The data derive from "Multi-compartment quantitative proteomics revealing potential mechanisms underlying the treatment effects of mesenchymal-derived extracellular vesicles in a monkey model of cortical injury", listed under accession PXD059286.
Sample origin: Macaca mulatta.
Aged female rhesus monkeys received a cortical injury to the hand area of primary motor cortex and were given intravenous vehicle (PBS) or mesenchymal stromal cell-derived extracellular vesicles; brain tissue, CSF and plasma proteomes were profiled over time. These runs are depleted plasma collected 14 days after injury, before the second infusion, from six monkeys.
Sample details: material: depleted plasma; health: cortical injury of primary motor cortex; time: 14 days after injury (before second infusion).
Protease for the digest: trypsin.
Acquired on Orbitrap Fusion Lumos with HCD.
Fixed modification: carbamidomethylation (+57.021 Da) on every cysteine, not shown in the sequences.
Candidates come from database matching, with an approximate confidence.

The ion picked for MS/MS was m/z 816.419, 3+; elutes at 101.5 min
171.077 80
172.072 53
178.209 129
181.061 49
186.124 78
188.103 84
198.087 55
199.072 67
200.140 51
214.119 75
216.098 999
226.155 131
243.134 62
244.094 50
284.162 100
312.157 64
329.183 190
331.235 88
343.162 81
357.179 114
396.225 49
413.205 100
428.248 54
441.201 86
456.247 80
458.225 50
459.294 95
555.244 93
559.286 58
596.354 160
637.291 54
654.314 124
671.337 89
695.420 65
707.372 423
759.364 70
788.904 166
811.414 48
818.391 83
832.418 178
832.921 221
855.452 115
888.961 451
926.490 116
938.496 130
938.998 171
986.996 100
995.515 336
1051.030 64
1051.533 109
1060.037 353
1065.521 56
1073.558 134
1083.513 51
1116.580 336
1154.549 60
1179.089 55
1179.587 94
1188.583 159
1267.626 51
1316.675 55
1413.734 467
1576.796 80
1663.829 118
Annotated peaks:
y3 +ALK: 331.235
y4 +Q: 459.294
y5 +H: 596.354
y6 +V: 695.420
y7 +C: 855.452
y8 +A: 926.490
y9 +F: 1073.558
y10 +D: 1188.583
y11 +K: 1316.675
y12 +P: 1413.734
y12(2+): 707.372
y13 +Y: 1576.796
y13(2+): 788.904
y14 +S: 1663.829
y14(2+): 832.418
y15(2+) +L: 888.961
y16(2+) +V: 938.496
y17(2+) +N: 995.515
y18(2+) +E: 1060.037
y19(2+) +L: 1116.580
b2 +TN: 216.098
b3 +L: 329.183
b4 +E: 458.225
b6 +NV: 671.337
y17-NH3(2+): 986.996
y18-H2O(2+): 1051.030
y18-NH3(2+): 1051.533
b2-H2O: 198.087
b2-NH3: 199.072
b3-NH3: 312.157
b4-NH3: 441.201
b5-NH3: 555.244
b6-NH3: 654.314
a2: 188.103
internal NV-CO: 186.124
internal NV: 214.119
internal PK: 226.155
internal LE: 243.134
internal EN: 244.094
internal ENV: 343.162
internal NLE: 357.179
internal LENV: 456.247
internal PKDFA: 559.286
y14(2+) M+1: 832.921
y16(2+) M+1: 938.998
Best match: TNLENVLSYPKDFACVHQALK 99%
Elemental formula: C109H171N29O33S
Theoretical neutral mass: 2446.2315 Da
Bonds covered: 17 of 20
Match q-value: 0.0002
Measured neutral mass: 2446.235 Da
Residues the ladder does not order: T1-N2, A19-K21